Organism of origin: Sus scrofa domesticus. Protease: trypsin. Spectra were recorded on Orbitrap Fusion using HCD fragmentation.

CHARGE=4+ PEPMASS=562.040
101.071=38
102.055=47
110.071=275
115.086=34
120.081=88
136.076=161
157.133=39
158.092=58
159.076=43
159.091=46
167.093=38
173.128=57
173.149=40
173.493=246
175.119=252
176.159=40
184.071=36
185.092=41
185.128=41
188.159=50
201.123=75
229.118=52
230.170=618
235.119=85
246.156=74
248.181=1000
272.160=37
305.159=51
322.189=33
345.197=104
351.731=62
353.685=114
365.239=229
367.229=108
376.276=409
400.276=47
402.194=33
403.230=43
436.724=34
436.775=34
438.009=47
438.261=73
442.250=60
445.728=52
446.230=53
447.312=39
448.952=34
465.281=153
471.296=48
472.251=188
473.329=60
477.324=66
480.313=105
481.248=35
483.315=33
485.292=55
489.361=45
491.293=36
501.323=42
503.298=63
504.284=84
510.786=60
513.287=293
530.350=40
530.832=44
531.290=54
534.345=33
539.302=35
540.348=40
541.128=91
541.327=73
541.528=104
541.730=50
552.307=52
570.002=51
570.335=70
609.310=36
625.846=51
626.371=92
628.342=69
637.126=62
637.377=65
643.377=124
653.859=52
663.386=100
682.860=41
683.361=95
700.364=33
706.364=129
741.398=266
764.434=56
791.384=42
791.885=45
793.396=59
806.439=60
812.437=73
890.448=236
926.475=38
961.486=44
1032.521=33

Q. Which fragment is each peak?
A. 175.12 [y1] | 246.16 [y2] | 472.25 [y4] | 609.31 [y5] | 305.16 [y5 2+] | 706.36 [y6] | 353.69 [y6 2+] | 793.40 [y7] | 890.45 [y8] | 445.73 [y8 2+] | 961.49 [y9] | 481.25 [y9 2+] | 1032.52 [y10] | 345.20 [b1] | 442.25 [b2] | 513.29 [b3] | 626.37 [b4] | 741.40 [b5] | 812.44 [b6] | 926.48 [b7] | 158.09 [y1-NH3] | 436.72 [y8-H2O 2+] | 485.29 [a3] | 272.16 [SLA internal] | 102.06 [imm. E] | 110.07 [imm. H] | 230.17 [whole tag] | 446.23 [y8 2+ isotope]

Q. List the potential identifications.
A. (tmt)-DPALDANSSLAAPSPHPEAR
Match confidence: 99%

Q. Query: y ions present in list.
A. y1, y2, y4, y5, y6, y7, y8, y9 and y10.

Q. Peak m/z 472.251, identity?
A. The ion at m/z 472.251 is y4, corresponding to the last 4 residues (PEAR), charge 1+.

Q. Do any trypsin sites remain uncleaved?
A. None were missed.

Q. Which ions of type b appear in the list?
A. b1, b2, b3, b4, b5, b6 and b7.